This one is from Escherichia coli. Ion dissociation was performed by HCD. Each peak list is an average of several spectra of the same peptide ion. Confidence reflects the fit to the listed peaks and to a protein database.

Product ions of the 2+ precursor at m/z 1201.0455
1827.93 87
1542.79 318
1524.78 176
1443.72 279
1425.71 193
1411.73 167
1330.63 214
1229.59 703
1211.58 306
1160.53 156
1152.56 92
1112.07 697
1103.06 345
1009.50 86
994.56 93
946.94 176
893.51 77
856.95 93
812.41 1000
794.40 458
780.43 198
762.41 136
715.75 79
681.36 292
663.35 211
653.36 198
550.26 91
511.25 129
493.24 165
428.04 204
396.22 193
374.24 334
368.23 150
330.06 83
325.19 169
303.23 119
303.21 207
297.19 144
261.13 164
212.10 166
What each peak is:
  374.24 y4+
  812.41 y8+
  212.10 b3+
  325.19 b4+
  396.22 b5+
  511.25 b6+
  681.36 b8+
  780.43 b9+
  893.51 b10+
  794.40 y8-H2O+
  493.24 b6-H2O+
  550.26 b7-H2O+
  663.35 b8-H2O+
  762.41 b9-H2O+
  297.19 a4+
  368.23 a5+
  653.36 a8+
Interpretation: GGPLADGIVIT(ph)PSH(ph)NPPEDGGIK, probability 85%
PTMs: phosphorylation on T11 and phosphorylation on H14 | Intensity explained: 45% | Organism: Escherichia coli